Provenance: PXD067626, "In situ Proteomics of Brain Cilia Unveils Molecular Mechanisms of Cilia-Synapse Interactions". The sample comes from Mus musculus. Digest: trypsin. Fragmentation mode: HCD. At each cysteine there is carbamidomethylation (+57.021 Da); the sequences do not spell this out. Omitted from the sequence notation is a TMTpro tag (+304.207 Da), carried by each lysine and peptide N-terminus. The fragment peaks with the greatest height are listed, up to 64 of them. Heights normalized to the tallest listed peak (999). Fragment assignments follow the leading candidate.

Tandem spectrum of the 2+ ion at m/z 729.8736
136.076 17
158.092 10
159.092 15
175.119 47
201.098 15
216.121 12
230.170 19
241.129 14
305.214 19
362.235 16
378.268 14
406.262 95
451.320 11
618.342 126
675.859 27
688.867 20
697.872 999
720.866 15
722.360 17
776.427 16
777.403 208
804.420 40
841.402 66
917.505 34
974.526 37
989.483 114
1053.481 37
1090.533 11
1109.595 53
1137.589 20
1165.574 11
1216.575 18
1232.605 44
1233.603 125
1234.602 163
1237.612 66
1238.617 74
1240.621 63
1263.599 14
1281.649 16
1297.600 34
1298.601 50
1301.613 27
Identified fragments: [(136.08, "imm(Y)"), (158.09, "y1-NH3"), (159.09, "imm(W)"), (175.12, "y1"), (305.21, "intact tag"), (378.27, "a1"), (406.26, "b1"), (618.34, "b3"), (697.87, "parent-CH4SO 2+"), (720.87, "parent-H2O 2+"), (776.43, "a4"), (777.40, "y6-CH4SO"), (804.42, "b4"), (841.40, "y6"), (917.51, "b5"), (974.53, "b6"), (989.48, "y8-CH4SO"), (1053.48, "y8"), (1109.60, "a7"), (1137.59, "b7")]
Hits:
1. TPDWLGYM[+15.9949]R (confidence 99%)
Elemental formula: C60[13C]7H100N14[15N]2O18S; Mass error: +2.0 ppm; Explained intensity: 70%